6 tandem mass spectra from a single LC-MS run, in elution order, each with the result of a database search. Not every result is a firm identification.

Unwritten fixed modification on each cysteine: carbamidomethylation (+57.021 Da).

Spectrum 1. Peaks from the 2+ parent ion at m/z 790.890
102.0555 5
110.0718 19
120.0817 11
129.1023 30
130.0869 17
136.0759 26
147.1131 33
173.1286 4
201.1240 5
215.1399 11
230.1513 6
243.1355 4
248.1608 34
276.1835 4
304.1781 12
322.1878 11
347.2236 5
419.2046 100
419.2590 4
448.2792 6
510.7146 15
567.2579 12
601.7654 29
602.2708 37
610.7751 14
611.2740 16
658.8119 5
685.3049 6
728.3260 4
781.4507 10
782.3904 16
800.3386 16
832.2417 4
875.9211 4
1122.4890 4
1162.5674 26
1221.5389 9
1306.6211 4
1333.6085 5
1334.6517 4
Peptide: RFN(deam)HEDYGLSITK (confidence 0.99)
Modified residues: deamidation on N3
Formula: C70H105N19O23
What each peak is: 102.06 is imm. E | 110.07 is imm. H | 120.08 is imm. F | 129.10 is y1-H2O | 130.09 is y1-NH3 | 136.08 is imm. Y | 147.11 is y1 | 173.13 is int(LS-CO) | 201.12 is int(LS) | 215.14 is int(IT) | 230.15 is y2-H2O | 248.16 is y2 | 276.18 is a2 | 304.18 is b2 | 419.20 is b3 | 448.28 is y4 | 510.71 is b8 2+ | 567.26 is b9 2+ | 601.77 is b10-H2O 2+ | 602.27 is b10-H2O 2+ 13C | 610.78 is b10 2+ | 611.27 is b10 2+ 13C | 658.81 is b11-NH3 2+ | 685.30 is b5 | 781.45 is y7 | 782.39 is precursor-NH3 2+ | 800.34 is b6 | 1162.57 is y10 | 1333.61 is b11

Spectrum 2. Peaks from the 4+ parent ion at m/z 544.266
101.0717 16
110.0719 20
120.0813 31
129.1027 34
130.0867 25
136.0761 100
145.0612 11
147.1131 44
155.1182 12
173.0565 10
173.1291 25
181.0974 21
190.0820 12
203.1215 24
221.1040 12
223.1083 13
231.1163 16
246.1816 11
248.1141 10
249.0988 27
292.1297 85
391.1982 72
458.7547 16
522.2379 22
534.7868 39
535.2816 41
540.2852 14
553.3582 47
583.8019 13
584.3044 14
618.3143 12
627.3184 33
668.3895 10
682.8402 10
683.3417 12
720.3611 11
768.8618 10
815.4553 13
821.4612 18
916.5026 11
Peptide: YQVMVN(deam)GQSSYTFDHRIK (confidence 0.65); alternatively YQVMVNGQ(deam)SSYTFDHRIK (confidence 0.35)
Too few site-determining ions to place the modification firmly.
What each peak is for the first candidate: 101.07 is imm. Q | 110.07 is imm. H | 120.08 is imm. F | 129.10 is y1-H2O | 130.09 is y1-NH3 | 136.08 is imm. Y | 145.06 is int(N(deam)G-CO) | 147.11 is y1 | 173.06 is int(N(deam)G) | 203.12 is int(VM-CO) | 231.12 is int(VM) | 292.13 is b2 | 391.20 is b3 | 458.75 is y7 2+ | 522.24 is b4 | 540.29 is y8 2+ | 553.36 is y4 | 583.80 is y9 2+ | 584.30 is y9 2+ 13C | 618.31 is y10-H2O 2+ | 627.32 is y10 2+ | 668.39 is y5 | 682.84 is y11-NH3 2+ | 683.34 is y11-NH3 2+ 13C | 768.86 is y13-NH3 2+ | 815.46 is y6 | 916.50 is y7

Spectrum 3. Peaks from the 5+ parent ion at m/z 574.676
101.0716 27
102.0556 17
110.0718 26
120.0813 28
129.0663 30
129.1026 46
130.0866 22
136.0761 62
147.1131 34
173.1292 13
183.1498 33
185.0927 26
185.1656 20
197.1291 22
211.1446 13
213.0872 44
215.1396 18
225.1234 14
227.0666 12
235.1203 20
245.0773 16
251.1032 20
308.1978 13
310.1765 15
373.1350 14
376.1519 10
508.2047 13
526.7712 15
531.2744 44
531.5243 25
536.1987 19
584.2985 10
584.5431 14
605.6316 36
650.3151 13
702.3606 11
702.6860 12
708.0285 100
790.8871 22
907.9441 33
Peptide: GAEDYPDPPIPHSYSSDRIHSLSSNK (confidence 0.90)
Modified residues: none
Formula: C124H185N35O44
What each peak is: 101.07 is a2 | 102.06 is imm. E | 110.07 is imm. H | 129.07 is b2 | 129.10 is y1-H2O | 130.09 is y1-NH3 | 136.08 is imm. Y | 147.11 is y1 | 183.15 is int(PI-CO) | 185.09 is int(PD-CO) | 211.14 is int(PI) | 213.09 is int(PD) | 227.07 is int(ED-H2O) | 235.12 is int(PH) | 245.08 is int(ED) | 251.10 is int(SY) | 308.20 is int(PPI) | 373.14 is b4 | 376.15 is int(DYP) | 508.20 is a5 | 531.27 is y5-NH3 | 536.20 is b5 | 605.63 is y16 3+ | 708.03 is y19 3+ | 790.89 is y14 2+ | 907.94 is y16 2+

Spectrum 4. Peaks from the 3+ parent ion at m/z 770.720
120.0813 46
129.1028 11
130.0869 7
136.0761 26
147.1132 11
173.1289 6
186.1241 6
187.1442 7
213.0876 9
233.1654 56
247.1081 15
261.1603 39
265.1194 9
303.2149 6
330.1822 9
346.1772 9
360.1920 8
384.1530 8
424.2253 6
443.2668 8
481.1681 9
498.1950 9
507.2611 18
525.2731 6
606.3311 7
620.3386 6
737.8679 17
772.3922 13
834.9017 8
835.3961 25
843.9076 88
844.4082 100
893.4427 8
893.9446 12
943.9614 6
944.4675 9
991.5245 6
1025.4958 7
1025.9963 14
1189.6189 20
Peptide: FLYTVPN(deam)GNNPTGNSLTSERK (confidence 0.90)
Modified residues: deamidation on N7
Formula: C100H156N28O35
What each peak is: 120.08 is imm. F | 129.10 is y1-H2O | 130.09 is y1-NH3 | 136.08 is imm. Y | 147.11 is y1 | 213.09 is int(PN(deam)) | 233.17 is a2 | 247.11 is int(YT-H2O) | 261.16 is b2 | 265.12 is int(YT) | 303.21 is y2 | 384.15 is int(PN(deam)GN) | 424.23 is b3 | 498.20 is int(PN(deam)GNN) | 507.26 is b4-H2O | 525.27 is b4 | 606.33 is b5-H2O | 620.34 is y5 | 737.87 is y14 2+ | 834.90 is y16-H2O 2+ | 835.40 is y16-NH3 2+ | 843.91 is y16 2+ | 844.41 is y16 2+ 13C | 893.44 is b8 | 943.96 is y18 2+ | 944.47 is y18 2+ 13C | 991.52 is y9 | 1025.50 is y19 2+ | 1026.00 is y19 2+ 13C | 1189.62 is y11

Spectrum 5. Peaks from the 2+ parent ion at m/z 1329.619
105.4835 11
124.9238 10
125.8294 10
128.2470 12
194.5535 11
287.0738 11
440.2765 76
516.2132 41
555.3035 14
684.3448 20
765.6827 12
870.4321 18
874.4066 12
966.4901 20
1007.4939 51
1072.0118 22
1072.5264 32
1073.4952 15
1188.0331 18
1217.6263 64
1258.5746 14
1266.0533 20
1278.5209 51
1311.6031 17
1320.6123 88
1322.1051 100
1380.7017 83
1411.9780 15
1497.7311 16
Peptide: PTMADELYNQDYPIHSVEDRHK (confidence 0.90)
Modified residues: none
Formula: C115H172N32O39S
What each peak is: 440.28 is y3 | 516.21 is b5 | 555.30 is y4 | 684.34 is y5 | 870.43 is y7 | 1007.49 is y8 | 1072.01 is y17 2+ | 1188.03 is b20 2+ | 1217.63 is y10 | 1278.52 is b11 | 1320.61 is precursor-H2O 2+ | 1380.70 is y11

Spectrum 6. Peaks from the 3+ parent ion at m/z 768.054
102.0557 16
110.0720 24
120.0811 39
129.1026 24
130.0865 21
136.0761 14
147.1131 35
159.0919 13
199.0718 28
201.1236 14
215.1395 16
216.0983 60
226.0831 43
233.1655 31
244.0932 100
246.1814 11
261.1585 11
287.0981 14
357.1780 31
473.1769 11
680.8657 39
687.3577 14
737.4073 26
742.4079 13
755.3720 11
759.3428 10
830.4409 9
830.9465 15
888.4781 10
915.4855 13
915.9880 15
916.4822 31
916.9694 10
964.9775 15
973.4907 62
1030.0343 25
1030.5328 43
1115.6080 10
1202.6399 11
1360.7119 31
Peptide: NEIN(deam)GNWISASSINEARINAK (confidence 0.80); alternatively NEINGN(deam)WISASSINEARINAK (confidence 0.15)
Too few site-determining ions to place the modification firmly.
What each peak is for the first candidate: 102.06 is imm. E | 129.10 is y1-H2O | 130.09 is y1-NH3 | 147.11 is y1 | 159.09 is imm. W | 201.12 is y2-NH3 | 216.10 is a2 | 226.08 is b2-H2O | 244.09 is b2 | 287.10 is int(N(deam)GN) | 357.18 is b3 | 473.18 is int(N(deam)GNW) | 680.87 is y13 2+ | 737.41 is y14 2+ | 830.44 is y15 2+ | 830.95 is y15 2+ 13C | 915.49 is y8 | 915.99 is y17 2+ | 916.48 is y17 2+ 13C | 964.98 is y18-NH3 2+ | 973.49 is y18 2+ | 1030.03 is y19 2+ | 1030.53 is y19 2+ 13C | 1115.61 is y10 | 1202.64 is y11 | 1360.71 is y13

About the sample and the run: The sample was taken from Homo sapiens. The sample: method: Q Exactive, LC-MS/MS. The proteins had been digested by trypsin. Precursors were fragmented using HCD.